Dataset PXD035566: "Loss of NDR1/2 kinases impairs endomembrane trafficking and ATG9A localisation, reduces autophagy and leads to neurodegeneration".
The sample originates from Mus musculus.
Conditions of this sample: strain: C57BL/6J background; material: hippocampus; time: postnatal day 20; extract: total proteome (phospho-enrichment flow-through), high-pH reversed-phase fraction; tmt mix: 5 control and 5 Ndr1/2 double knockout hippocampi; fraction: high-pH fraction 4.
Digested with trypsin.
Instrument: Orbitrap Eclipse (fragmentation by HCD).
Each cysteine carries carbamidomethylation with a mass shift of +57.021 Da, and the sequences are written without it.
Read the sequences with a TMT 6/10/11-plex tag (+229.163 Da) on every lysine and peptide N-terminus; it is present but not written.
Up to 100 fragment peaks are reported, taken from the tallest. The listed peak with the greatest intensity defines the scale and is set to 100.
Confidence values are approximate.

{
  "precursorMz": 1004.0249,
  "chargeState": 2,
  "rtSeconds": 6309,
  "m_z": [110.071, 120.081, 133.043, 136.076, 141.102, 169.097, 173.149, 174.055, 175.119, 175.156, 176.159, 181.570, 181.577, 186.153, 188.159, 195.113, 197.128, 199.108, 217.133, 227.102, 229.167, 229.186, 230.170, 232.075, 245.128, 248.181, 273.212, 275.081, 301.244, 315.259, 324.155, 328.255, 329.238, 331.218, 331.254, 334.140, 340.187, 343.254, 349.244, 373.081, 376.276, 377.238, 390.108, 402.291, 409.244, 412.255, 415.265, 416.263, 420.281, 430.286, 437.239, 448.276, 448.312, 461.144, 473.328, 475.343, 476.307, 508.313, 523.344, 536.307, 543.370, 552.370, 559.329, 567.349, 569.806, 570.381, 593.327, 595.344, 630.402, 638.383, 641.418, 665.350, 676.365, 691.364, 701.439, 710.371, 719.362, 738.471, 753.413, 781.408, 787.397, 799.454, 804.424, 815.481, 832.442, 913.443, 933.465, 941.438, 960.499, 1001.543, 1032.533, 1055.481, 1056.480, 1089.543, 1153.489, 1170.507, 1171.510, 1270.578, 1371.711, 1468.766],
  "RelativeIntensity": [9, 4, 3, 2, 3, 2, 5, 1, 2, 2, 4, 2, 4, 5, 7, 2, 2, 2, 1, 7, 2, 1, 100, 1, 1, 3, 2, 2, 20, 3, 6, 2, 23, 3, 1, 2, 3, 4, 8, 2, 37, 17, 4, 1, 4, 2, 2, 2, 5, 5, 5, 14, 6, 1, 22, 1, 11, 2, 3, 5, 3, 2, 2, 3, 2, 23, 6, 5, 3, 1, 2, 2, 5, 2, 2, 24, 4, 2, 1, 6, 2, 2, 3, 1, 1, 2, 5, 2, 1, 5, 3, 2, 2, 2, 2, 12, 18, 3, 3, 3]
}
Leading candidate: FAFDACNDVPAPPK
Est. probability: 0.99
Competing matches: none in contention
PTMs: only the fixed ones
Formula: C86[13C]8H141N19[15N]2O25S
Monoisotopic mass: 2006.0337 Da
Error: +0.8 ppm
Bond coverage: 13 of 13
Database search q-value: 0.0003
Observed mass: 2006.035 Da
Fragment assignments: 120.081: imm. F | 133.043: imm. C(cam) | 230.170: cleaved tag | 334.140: int. AFD | 349.244: a1 | 376.276: y1 | 377.238: b1 | 390.108: int. CND | 420.281: a2 | 448.276: b2 | 461.144: int. DACN | 473.328: y2 | 552.370: y3-H2O | 567.349: a3 | 570.381: y3 | 595.344: b3 | 641.418: y4 | 710.371: b4 | 738.471: y5 | 753.413: a5 | 781.408: b5 | 913.443: a6 | 941.438: b6 | 1055.481: b7 | 1056.480: b7 iso1 | 1153.489: b8-NH3 | 1170.507: b8 | 1171.510: b8 iso1